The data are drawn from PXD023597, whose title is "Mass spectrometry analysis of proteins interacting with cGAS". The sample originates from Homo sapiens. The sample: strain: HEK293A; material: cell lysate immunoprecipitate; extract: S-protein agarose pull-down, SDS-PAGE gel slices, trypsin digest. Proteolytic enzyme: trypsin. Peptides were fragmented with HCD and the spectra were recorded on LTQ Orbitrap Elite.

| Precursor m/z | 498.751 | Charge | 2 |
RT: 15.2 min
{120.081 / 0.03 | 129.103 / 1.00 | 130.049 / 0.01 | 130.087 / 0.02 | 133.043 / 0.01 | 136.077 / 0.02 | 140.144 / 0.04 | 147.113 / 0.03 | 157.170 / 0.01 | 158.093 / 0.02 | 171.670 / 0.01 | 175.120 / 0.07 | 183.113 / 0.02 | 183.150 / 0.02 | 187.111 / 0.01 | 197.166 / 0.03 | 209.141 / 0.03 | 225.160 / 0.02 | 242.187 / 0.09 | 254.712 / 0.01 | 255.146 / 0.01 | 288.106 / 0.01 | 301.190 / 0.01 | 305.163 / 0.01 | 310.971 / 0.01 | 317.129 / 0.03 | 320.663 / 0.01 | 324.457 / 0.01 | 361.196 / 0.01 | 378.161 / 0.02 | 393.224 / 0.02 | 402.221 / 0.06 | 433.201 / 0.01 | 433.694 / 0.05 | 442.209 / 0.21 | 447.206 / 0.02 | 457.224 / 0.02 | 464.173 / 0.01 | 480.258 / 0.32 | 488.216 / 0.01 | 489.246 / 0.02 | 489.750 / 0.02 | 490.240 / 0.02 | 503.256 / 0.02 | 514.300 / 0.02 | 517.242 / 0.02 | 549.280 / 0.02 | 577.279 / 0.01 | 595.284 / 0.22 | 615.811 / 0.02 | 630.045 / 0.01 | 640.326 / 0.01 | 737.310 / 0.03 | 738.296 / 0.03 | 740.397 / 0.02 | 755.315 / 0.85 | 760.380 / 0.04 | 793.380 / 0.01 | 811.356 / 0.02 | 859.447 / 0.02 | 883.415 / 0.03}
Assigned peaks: 175.12 is y1 +R, 393.22 is y3 +AF, 480.26 is y4 +S, 595.28 is y5 +D, 755.32 is y6 +C[Carbamidomethyl], 378.16 is y6²⁺, 883.42 is y7 +K, 442.21 is y7²⁺, 242.19 is b2 +LK, 402.22 is b3 +C[Carbamidomethyl], 517.24 is b4 +D, 158.09 is y1-NH3, 305.16 is y2-NH3, 577.28 is y5-H2O, 737.31 is y6-H2O, 738.30 is y6-NH3, 433.20 is y7-H2O²⁺, 433.69 is y7-NH3²⁺, 225.16 is b2-NH3, 489.75 is prec-H2O²⁺, 490.24 is prec-NH3²⁺, 120.08 is immonium F, 133.04 is immonium C(cam)
ID: LKC[Carbamidomethyl]DSAFR
Posterior probability: 99%
Not ruled out: none found
Mods: carbamidomethylation on C3 | Chemical formula: C42H69N13O13S | Monoisotopic mass: 995.4859 Da | Share of listed intensity explained: 56% | Bonds covered: 6 of 7 | From protein: Cyclic GMP-AMP synthase (CGAS, Q8N884) | Taxon: Homo sapiens | Measured neutral mass: 995.487 Da